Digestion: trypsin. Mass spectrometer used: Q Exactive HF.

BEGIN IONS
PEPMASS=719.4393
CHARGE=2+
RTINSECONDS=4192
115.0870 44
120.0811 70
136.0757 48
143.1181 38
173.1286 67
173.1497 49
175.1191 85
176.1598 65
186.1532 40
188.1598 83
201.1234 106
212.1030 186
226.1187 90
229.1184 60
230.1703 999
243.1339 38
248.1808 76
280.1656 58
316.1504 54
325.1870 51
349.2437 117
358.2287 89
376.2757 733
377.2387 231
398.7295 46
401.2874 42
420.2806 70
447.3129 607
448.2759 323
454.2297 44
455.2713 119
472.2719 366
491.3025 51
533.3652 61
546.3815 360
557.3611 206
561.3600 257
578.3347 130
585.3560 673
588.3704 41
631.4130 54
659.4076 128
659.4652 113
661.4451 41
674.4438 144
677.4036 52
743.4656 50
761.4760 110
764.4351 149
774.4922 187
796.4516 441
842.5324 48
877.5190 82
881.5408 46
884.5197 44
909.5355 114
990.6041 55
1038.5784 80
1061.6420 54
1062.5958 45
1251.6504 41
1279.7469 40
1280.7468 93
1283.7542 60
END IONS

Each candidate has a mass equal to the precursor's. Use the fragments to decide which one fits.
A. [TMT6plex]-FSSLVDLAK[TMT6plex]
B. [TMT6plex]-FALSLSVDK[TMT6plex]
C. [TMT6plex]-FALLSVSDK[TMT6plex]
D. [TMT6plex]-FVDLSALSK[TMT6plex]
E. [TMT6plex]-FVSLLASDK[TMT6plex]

It is C, [TMT6plex]-FALLSVSDK[TMT6plex].

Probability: 99%
Assigned peaks: imm F = 120.0811 | whole tag = 230.1703 | a1 = 349.2437 | y1 = 376.2757 | b1 = 377.2387 | a2 = 420.2806 | b2 = 448.2759 | y2 = 491.3025 | a3 = 533.3652 | b3 = 561.3600 | y3 = 578.3347 | b4 = 674.4438 | y4 = 677.4036 | b5-H2O = 743.4656 | b5 = 761.4760 | y5 = 764.4351 | b6-H2O = 842.5324 | y6 = 877.5190 | y7 = 990.6041 | y8 = 1061.6420 | b8 = 1062.5958
Looks chimeric with: [TMT6plex]-QNLPNLEGSSIDIVAK[TMT6plex] (3+, m/z 719.42): y2 = 447.3129 | b2 = 472.2719 | y3 = 546.3815 | b3 = 585.3560 | y4 = 659.4652 | y5 = 774.4922 | b5 = 796.4516 | b6 = 909.5355 | b7 = 1038.5784